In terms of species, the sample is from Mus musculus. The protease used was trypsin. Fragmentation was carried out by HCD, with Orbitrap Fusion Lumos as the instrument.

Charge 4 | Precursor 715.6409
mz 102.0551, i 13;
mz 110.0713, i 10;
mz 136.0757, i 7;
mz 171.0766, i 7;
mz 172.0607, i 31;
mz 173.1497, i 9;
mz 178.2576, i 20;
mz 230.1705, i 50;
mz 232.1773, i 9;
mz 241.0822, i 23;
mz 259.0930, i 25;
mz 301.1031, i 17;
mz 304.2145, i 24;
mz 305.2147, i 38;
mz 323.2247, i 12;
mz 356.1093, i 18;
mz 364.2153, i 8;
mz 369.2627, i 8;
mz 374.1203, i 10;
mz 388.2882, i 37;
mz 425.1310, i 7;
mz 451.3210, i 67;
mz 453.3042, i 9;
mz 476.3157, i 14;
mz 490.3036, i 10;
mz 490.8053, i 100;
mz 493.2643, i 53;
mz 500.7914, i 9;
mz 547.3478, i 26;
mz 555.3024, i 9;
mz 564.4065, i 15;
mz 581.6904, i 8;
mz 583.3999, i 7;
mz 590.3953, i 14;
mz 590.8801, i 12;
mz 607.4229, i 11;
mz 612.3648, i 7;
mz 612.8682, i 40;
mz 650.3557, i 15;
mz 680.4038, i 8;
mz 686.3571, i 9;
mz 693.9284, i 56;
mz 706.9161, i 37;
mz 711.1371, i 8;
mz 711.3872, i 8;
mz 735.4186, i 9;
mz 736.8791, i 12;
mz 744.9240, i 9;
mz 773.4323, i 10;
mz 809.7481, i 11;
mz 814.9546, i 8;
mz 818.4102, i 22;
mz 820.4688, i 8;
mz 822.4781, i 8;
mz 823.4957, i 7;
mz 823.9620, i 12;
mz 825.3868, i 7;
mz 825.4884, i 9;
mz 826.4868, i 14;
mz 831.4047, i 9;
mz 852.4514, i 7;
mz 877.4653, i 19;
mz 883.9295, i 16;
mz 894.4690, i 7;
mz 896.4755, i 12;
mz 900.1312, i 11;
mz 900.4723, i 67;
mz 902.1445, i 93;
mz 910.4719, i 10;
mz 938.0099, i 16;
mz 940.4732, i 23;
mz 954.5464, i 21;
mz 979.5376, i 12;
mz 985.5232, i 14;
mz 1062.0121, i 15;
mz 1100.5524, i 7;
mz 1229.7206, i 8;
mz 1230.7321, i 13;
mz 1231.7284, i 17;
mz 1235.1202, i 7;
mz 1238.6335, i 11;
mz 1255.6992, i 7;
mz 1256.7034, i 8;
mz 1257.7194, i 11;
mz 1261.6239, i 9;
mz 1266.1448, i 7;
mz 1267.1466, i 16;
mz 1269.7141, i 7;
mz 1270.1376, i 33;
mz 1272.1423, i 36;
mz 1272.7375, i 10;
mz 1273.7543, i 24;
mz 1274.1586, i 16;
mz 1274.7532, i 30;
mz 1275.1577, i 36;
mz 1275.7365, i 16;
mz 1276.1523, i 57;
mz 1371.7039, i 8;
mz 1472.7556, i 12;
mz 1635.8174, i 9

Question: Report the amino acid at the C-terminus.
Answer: Lysine [K].

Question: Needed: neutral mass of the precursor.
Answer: Evaluating 4 × (m/z − 1.00728) gives 2858.534 Da.

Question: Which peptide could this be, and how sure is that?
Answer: [TMTpro]-K[TMTpro]GADIMYTGTLDC[Carbamidomethyl]W[Dioxidation]RK[TMTpro]
Confidence in the match: 90%
Other possibilities: none close

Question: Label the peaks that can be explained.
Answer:
- y1, 451.3210
- y2, 607.4229
- y2++, 304.2145
- y3, 825.4884
- y4, 985.5232
- y4++, 493.2643
- y5, 1100.5524
- y8, 1371.7039
- y8++, 686.3571
- y9, 1472.7556
- y9++, 736.8791
- y10, 1635.8174
- y10++, 818.4102
- y11++, 883.9295
- y12++, 940.4732
- y15++, 1062.0121
- b1++, 369.2627
- b4++, 490.8053
- b5++, 547.3478
- b6++, 612.8682
- b8++, 744.9240
- b9++, 773.4323
- b10++, 823.9620
- b12++, 938.0099
- y2-NH3, 590.3953
- b10-H2O++, 814.9546
- precursor-H2O++++, 711.1371
- precursor-NH3++++, 711.3872
- imm(Y), 136.0757
- cleaved tag, 305.2147

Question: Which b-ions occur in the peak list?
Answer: b1, b4, b5, b6, b8, b9, b10 and b12.

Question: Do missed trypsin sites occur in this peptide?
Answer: Missed after K1 and R15; count 2.

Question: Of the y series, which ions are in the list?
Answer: y1, y2, y3, y4, y5, y8, y9, y10, y11, y12 and y15.